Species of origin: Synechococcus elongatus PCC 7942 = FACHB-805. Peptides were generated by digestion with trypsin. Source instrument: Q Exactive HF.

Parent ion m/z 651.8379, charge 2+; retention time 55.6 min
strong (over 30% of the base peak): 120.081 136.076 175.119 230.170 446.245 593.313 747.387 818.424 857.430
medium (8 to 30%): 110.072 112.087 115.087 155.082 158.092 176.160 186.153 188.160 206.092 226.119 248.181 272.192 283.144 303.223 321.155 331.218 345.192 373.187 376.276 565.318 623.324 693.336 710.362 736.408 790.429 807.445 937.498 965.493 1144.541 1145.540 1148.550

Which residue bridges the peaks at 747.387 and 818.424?
With a residue mass of 71.037, alanine (A) matches the gap of 71.037.

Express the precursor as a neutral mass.
Take the m/z, subtract 1.00728, multiply what remains by 2, and you get 1301.661 Da.

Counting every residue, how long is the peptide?
Residue count: 9.

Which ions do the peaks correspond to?
y(1) +R at 175.119, y(6) at 710.362, y(7) +F at 857.430, b(1) +[+229.1629]-T at 331.218, b(2) +D at 446.245, b(3) +F at 593.313, b(5) +PG at 747.387, b(6) +A at 818.424, b(7) +F at 965.493, y(1)-NH3 at 158.092, y(2)-NH3 at 321.155, y(6)-NH3 at 693.336, a(1) at 303.223, a(3) at 565.318, a(6) at 790.429, a(7) at 937.498, int. PG at 155.082, int. PGA at 226.119, int. FPGA at 373.187, imm. R-NH3 at 112.087, imm. F at 120.081, imm. Y at 136.076, cleaved tag at 230.170

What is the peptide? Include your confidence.
[+229.1629]-TDFPGAFYR
Match probability: 99%
Competing matches: none

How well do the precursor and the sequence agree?
Calculation gives m/z 651.8376, hence an error of +0.4 ppm.

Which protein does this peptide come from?
Uncharacterized protein (Synpcc7942_0862, Q31PX7), residues 110 to 118.

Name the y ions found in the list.
y1, y6 and y7.